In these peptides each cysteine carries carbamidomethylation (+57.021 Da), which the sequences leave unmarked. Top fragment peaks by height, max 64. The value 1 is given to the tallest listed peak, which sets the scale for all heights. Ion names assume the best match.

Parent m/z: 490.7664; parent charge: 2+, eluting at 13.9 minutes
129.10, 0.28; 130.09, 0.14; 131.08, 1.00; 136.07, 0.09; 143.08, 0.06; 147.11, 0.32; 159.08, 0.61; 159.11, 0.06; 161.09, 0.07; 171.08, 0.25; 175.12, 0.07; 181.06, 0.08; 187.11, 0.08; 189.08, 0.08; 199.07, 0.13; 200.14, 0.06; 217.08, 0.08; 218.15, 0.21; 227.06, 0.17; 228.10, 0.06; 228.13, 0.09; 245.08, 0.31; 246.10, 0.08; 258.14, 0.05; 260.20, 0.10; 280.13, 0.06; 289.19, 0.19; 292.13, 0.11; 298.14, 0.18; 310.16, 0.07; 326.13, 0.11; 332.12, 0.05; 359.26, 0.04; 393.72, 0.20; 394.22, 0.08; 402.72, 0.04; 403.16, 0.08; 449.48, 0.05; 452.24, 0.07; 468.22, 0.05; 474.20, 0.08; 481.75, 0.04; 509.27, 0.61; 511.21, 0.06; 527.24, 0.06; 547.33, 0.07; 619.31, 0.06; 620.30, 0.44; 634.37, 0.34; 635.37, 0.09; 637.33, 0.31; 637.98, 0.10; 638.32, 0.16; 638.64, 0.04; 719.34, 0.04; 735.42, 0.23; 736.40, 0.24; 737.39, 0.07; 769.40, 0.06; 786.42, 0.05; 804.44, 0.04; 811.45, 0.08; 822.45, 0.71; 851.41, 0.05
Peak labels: {"y1-18": 129.10, "y1-17": 130.09, "a2": 131.08, "y1": 147.11, "b2": 159.08, "b3-18": 228.10, "b3": 246.10, "y2": 260.20, "y3": 359.26, "y8-18^2": 402.72, "y6": 634.37, "y7": 735.42, "y8-18": 804.44, "y8": 822.45}
Peptide: SASTSSTVLK 99%
Precursor mass error: -0.3 ppm; Intensity explained: 40%; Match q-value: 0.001; Taxon: Caenorhabditis elegans; Measured neutral mass: 979.518 Da; Order not shown by the fragments: S1-A2, S5-T7

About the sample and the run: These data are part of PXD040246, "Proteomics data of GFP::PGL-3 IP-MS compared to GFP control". Source species: Caenorhabditis elegans. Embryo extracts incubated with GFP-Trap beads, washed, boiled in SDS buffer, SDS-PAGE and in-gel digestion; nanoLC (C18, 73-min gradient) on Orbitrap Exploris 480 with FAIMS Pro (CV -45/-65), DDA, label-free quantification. Sample details: material: embryos; treatment: heat stress (26 °C); extract: GFP-Trap immunoprecipitation. Digestion of the proteins employed trypsin. Data were collected with HCD fragmentation on Orbitrap Exploris 480.